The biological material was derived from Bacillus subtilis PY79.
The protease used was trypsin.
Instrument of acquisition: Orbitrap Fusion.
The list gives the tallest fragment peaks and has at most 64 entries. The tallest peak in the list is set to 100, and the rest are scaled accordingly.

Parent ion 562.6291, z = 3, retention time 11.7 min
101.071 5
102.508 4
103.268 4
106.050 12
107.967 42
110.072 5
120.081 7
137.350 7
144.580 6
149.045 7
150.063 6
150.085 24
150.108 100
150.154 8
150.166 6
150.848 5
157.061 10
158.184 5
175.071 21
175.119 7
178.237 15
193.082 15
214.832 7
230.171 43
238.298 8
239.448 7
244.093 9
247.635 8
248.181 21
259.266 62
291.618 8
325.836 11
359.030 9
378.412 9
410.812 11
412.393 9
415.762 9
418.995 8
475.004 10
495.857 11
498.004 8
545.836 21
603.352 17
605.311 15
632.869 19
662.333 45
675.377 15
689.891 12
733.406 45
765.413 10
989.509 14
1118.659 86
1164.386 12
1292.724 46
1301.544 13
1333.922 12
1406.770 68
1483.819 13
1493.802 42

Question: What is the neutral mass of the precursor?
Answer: 1684.865 Da, where the mass equals 3 times (m/z − 1.00728).

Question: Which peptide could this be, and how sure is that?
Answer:
1. [TMT6plex]-GSSSGGVK[TMT6plex]SSGGSSS (confidence 0.99)

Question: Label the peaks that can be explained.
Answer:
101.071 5 n/a
102.508 4 n/a
103.268 4 n/a
106.050 12 y1
107.967 42 n/a
110.072 5 n/a
120.081 7 n/a
137.350 7 n/a
144.580 6 n/a
149.045 7 n/a
150.063 6 n/a
150.085 24 n/a
150.108 100 n/a
150.154 8 n/a
150.166 6 n/a
150.848 5 n/a
157.061 10 n/a
158.184 5 n/a
175.071 21 y2-H2O
175.119 7 n/a
178.237 15 n/a
193.082 15 y2
214.832 7 n/a
230.171 43 tag ion
238.298 8 n/a
239.448 7 n/a
244.093 9 n/a
247.635 8 n/a
248.181 21 n/a
259.266 62 n/a
291.618 8 n/a
325.836 11 n/a
359.030 9 n/a
378.412 9 n/a
410.812 11 n/a
412.393 9 n/a
415.762 9 n/a
418.995 8 n/a
475.004 10 n/a
495.857 11 n/a
498.004 8 n/a
545.836 21 n/a
603.352 17 b9^2+
605.311 15 b5
632.869 19 n/a
662.333 45 b6
675.377 15 b11^2+
689.891 12 n/a
733.406 45 n/a
765.413 10 n/a
989.509 14 n/a
1118.659 86 b8
1164.386 12 n/a
1292.724 46 b10
1301.544 13 n/a
1333.922 12 n/a
1406.770 68 b12
1483.819 13 n/a
1493.802 42 b13

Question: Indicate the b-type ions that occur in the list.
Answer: b5, b6, b8, b9, b10, b11, b12 and b13.